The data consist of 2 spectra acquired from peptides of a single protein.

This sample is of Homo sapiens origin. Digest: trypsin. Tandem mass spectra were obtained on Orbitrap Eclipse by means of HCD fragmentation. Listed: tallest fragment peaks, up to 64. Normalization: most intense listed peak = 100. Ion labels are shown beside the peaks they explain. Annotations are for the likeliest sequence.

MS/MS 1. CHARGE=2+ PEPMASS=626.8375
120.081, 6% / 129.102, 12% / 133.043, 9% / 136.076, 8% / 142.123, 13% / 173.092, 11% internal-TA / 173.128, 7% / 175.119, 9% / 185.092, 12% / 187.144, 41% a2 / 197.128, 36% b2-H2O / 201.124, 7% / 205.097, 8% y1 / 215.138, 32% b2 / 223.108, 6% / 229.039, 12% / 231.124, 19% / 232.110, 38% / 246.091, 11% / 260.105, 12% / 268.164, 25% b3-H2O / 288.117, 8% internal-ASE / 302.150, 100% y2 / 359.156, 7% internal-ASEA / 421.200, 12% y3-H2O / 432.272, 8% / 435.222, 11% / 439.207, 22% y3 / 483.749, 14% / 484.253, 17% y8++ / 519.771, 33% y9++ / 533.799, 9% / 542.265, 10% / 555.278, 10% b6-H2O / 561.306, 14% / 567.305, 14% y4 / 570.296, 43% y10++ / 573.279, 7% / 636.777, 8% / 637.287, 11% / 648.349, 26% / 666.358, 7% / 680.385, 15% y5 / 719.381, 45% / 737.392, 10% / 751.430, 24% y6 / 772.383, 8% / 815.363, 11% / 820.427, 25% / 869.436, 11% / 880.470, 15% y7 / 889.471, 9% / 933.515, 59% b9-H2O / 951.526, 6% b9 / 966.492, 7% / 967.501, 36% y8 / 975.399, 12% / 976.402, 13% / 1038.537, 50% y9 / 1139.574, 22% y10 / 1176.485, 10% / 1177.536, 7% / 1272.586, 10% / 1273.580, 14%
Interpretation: ITASEALKHPW (0.99)

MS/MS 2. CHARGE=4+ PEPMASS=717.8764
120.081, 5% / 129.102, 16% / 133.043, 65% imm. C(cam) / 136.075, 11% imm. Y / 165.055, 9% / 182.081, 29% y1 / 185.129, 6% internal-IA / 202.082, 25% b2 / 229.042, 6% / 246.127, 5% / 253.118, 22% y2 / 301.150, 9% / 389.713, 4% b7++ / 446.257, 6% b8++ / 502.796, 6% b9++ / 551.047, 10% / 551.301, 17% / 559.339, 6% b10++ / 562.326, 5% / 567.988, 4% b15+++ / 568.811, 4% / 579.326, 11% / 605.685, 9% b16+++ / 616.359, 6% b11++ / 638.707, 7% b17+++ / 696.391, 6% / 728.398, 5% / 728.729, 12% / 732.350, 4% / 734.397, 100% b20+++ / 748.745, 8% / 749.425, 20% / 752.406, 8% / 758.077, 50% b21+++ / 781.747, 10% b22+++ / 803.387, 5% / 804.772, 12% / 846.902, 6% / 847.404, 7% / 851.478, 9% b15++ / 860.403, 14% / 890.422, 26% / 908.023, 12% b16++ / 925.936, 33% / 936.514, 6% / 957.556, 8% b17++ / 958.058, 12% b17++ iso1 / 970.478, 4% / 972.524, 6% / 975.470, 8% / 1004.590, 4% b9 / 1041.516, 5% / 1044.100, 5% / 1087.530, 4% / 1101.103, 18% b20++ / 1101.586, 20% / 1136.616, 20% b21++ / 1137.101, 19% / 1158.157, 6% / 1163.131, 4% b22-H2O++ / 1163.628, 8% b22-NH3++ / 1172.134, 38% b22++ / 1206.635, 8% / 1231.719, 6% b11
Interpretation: SNKPIHTIILNPHVHLVGDDAAC(cam)IAY (0.99)

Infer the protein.
Calcium/calmodulin-dependent protein kinase type II subunit delta (CAMK2D, Q13557).

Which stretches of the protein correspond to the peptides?
ITASEALKHPW (261-271), SNKPIHTIILNPHVHLVGDDAACIAY (406-431).

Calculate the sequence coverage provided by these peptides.
37/499 residues (7%).